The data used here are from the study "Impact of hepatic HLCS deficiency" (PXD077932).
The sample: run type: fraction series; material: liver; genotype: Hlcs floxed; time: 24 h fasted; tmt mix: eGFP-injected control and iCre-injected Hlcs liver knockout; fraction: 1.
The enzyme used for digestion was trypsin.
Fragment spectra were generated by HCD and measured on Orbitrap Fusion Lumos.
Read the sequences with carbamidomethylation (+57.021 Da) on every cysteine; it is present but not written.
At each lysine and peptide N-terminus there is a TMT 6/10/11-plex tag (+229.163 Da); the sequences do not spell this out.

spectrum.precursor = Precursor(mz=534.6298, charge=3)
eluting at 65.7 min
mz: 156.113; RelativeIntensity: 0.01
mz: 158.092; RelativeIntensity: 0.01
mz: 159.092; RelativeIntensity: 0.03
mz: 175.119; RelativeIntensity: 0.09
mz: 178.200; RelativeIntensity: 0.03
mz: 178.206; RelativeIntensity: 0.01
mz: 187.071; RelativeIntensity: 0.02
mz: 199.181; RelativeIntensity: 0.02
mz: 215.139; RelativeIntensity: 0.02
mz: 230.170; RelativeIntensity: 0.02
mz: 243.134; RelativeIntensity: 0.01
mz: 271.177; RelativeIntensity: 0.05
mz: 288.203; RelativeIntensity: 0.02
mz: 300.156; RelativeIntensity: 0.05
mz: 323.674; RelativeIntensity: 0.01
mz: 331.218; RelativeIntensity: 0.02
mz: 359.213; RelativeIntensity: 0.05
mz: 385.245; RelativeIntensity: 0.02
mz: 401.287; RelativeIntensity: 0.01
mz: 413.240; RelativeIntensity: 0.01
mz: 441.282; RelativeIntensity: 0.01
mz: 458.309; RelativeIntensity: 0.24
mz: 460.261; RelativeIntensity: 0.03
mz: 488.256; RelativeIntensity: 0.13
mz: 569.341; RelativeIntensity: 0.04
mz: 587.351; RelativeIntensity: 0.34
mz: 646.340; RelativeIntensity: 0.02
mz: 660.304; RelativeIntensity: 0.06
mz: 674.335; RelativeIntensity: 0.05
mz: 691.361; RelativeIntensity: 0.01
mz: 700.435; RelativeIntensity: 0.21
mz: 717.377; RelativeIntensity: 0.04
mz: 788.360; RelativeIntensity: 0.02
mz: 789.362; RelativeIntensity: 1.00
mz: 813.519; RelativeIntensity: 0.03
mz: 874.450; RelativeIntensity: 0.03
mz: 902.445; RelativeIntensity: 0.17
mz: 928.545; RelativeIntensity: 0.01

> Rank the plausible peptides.
EEWDIIEGLIR
How sure: 0.99

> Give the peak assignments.
175.119 y1+, 288.203 y2+, 401.287 y3+, 458.309 y4+, 587.351 y5+, 700.435 y6+, 813.519 y7+, 928.545 y8+, 359.213 b1+, 488.256 b2+, 674.335 b3+, 789.362 b4+, 902.445 b5+, 158.092 y1-NH3+, 271.177 y2-NH3+, 441.282 y4-NH3+, 569.341 y5-H2O+, 331.218 a1+, 460.261 a2+, 646.340 a3+, 874.450 a5+, 187.071 int EG, 215.139 int IE-CO, 243.134 int IE, 300.156 int IEG, 413.240 int IIEG, 159.092 immonium W, 230.170 whole tag

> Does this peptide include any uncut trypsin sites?
No site was missed.

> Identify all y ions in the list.
y1, y2, y3, y4, y5, y6, y7 and y8.

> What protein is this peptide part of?
2,4-dienoyl-CoA reductase [(3E)-enoyl-CoA-producing], mitochondrial (Decr1, Q9CQ62), residues 320 to 330.